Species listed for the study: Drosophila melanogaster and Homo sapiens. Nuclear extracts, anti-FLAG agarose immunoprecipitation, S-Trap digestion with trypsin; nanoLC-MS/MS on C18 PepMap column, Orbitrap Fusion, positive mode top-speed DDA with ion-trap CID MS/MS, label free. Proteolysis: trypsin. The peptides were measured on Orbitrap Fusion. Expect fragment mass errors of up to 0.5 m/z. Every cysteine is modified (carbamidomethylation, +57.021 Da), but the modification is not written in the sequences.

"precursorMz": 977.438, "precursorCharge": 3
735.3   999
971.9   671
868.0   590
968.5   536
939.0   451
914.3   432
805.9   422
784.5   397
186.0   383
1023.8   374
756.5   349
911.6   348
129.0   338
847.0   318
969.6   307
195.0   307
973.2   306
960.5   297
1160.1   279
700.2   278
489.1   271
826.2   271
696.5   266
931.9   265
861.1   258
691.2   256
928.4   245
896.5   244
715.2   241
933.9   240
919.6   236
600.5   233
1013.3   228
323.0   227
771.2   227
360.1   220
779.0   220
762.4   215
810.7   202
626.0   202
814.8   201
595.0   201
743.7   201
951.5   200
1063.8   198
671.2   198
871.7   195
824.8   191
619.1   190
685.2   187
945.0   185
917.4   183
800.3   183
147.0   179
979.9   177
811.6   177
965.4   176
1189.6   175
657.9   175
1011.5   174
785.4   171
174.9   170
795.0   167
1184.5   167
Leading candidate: GHKEDEEDEEDESVLNIDIESEKNK
Est. probability: 0.90
Chemical formula: C119H188N32O54
Calculated mass: 2929.2949 Da
Intensity explained: 17%
Cleavages seen: 7 of 24
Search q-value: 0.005
Stretches of unproven order: G1-H2, E4-E9, E10-V14, I17-N24
Interpreted peaks:
- 129.0: y1-H2O
- 147.0: y1
- 195.0: b2
- 323.0: b3
- 756.5: b13-H2O++
- 805.9: b14-H2O++
- 814.8: b14++
- 871.7: b15++
- 928.4: b16++
- 931.9: y16++
- 1189.6: y10